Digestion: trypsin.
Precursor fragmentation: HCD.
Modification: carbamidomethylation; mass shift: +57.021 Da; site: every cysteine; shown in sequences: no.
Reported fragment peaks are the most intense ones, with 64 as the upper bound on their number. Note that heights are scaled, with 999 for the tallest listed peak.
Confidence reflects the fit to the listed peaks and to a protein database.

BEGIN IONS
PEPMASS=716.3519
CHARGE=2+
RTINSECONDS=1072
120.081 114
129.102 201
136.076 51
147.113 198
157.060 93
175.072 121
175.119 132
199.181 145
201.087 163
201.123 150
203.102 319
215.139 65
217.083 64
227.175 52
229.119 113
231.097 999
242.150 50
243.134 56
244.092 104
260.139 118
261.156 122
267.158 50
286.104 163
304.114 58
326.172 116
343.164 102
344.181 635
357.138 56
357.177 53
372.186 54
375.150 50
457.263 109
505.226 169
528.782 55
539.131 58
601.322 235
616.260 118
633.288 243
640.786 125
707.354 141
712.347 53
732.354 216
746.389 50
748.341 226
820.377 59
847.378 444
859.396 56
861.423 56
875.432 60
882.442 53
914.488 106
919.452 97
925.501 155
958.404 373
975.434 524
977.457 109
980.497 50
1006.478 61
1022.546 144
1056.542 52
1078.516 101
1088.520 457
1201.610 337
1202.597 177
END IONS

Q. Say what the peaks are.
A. 147.11 is y_1+ +K | 261.16 is y_2+ +N | 505.23 is y_4+ +DE | 633.29 is y_5+ +Q | 732.35 is y_6+ +V | 847.38 is y_7+ +D | 975.43 is y_8+ +Q | 1088.52 is y_9+ +L | 1201.61 is y_10+ +L | 231.10 is b_2+ +TQ[Deamidated] | 344.18 is b_3+ +L | 457.26 is b_4+ +L | 129.10 is y_1-H2O+ | 372.19 is y_3-H2O+ | 616.26 is y_5-NH3+ | 958.40 is y_8-NH3+ | 326.17 is b_3-H2O+ | 203.10 is a_2+ | 707.35 is p-H2O++ | 199.18 is internal LL-CO | 215.14 is internal Q[Deamidated]L-CO | 227.18 is internal LL | 242.15 is internal LQ | 243.13 is internal Q[Deamidated]L | 244.09 is internal QD | 357.18 is internal LQD

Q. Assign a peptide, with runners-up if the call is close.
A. TQ[Deamidated]LLQDVQDENK (confidence 99%)

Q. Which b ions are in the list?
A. b2, b3 and b4.